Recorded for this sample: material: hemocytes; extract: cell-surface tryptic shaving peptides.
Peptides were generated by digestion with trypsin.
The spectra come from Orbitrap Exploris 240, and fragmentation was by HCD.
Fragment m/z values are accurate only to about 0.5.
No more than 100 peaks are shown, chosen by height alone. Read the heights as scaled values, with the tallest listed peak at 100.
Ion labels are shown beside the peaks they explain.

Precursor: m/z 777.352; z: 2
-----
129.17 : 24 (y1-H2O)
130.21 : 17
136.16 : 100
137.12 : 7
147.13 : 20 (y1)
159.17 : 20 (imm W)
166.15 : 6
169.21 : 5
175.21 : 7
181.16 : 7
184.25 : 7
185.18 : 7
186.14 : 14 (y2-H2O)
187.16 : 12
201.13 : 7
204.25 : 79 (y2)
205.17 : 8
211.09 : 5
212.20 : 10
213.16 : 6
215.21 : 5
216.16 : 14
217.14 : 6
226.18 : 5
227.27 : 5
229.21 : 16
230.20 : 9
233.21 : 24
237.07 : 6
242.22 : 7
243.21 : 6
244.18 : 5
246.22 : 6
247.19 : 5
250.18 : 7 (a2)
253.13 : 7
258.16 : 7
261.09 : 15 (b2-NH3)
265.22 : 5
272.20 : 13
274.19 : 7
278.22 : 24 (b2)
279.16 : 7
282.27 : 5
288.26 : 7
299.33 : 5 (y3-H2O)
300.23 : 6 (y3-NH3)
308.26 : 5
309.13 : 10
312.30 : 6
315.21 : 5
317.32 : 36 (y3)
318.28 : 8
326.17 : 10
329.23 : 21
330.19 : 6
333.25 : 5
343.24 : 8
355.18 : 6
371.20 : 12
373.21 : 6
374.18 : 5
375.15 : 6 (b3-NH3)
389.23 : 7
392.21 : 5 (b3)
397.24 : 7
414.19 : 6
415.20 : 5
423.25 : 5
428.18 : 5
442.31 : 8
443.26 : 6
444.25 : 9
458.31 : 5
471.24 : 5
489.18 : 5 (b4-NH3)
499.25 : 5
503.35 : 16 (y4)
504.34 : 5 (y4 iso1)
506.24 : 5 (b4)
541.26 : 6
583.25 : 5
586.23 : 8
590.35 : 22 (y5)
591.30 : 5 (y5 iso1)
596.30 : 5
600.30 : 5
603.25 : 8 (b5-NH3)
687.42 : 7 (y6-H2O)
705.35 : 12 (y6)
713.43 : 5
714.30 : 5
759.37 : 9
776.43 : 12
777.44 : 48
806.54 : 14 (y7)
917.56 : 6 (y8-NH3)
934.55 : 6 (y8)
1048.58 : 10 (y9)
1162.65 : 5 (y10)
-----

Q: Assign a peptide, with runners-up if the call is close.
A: YNNNNQTDSWLGK
Probability: 99%
Alternatives: none close

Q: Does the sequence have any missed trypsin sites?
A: None.